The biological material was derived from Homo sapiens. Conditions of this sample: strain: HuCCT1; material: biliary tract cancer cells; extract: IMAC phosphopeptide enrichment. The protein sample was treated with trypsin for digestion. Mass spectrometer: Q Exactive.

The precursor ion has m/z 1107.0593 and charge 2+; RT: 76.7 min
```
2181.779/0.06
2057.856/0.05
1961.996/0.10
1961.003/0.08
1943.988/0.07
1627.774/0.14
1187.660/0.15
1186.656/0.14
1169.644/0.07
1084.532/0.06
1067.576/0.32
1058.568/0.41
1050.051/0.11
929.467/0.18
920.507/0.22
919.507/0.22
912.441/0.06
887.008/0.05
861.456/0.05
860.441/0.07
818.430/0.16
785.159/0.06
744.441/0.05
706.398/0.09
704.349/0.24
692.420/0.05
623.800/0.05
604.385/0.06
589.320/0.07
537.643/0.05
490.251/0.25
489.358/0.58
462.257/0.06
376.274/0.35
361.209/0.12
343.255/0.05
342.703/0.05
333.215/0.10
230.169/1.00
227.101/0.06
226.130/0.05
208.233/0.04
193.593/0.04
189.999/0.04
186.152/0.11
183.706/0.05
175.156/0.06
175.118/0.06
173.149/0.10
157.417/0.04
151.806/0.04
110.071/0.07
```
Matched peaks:
230.169  tag ion
333.215  a1
361.209  b1
376.274  y1
462.257  a2
489.358  y2
490.251  b2
589.320  b3
604.385  y3
704.349  b4
706.398  y11-H3PO4^2
860.441  b5
919.507  y6
920.507  y6 13C
929.467  b6-H3PO4
1169.644  y9-NH3
1186.656  y9
1187.660  y9 13C
Plausible peptides:
#1 [+229.1629]-MEVDRS[+79.9663]PGLPMSDLK[+229.1629] [0.99]
Modifications: a TMT 6/10/11-plex tag on the N-terminus, phosphorylation on S6 and a TMT 6/10/11-plex tag on K15
Chemical formula: C86[13C]8H160N21[15N]2O31PS2
Calculated monoisotopic mass: 2212.1039 Da
Matched intensity: 58%
Protein: Myosin phosphatase Rho-interacting protein (MPRIP, Q6WCQ1)
Location: 614-628
Taxon: Homo sapiens
Neutral mass: 2212.104 Da